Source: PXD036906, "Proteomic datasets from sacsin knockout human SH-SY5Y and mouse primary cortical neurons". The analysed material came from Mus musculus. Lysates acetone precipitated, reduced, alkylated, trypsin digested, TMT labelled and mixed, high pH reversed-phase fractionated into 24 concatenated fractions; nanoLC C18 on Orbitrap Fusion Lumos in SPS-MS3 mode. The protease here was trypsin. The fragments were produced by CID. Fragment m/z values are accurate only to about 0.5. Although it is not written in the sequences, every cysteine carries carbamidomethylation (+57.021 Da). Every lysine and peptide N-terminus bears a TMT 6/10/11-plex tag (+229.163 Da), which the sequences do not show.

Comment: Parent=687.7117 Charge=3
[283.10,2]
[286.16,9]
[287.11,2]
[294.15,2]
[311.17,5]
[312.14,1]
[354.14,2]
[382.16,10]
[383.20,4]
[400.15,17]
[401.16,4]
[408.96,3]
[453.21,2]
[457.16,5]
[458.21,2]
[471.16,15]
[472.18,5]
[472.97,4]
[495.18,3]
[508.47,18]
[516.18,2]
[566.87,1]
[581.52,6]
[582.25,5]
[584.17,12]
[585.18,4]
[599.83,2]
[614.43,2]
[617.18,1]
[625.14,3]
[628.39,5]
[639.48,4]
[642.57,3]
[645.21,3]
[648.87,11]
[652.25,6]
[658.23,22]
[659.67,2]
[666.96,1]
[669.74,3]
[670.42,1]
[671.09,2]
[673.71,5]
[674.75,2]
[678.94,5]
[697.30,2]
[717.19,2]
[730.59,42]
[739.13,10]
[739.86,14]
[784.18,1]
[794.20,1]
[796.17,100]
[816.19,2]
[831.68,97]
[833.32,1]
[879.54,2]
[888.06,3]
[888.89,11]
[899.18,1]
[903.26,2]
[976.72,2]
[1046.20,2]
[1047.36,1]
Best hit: GAVPYVQAFDSLLANPVA
Conf.: 0.90
Mods: only the fixed ones
Molecular formula: C93[13C]4H150N21[15N]O27
Calculated monoisotopic mass: 2060.1145 Da
Matched intensity: 70%
Cleavages seen: 7 of 17
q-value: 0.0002
Protein's organism: Mus musculus
Observed mass: 2060.113 Da
Peptide ends: one end was not made by the enzyme
Order not fixed by the main ion series: G1-V3, P4-A8, F9-D10, S11-L12, P16-A18
Matched peaks: y(3) = 286.16, y(4)-18 = 382.16, y(4) = 400.15, y(4) isotope = 401.16, b(3) = 457.16, b(3) isotope = 458.21, y(5) = 471.16, y(5) isotope = 472.18, b(8)(2+) = 508.47, y(6) = 584.17, y(6) isotope = 585.18, b(10)(2+) = 639.48, b(12)-18(2+) = 730.59, b(12)(2+) = 739.86, b(13)(2+) = 796.17, b(14)(2+) = 831.68, b(15)(2+) = 888.89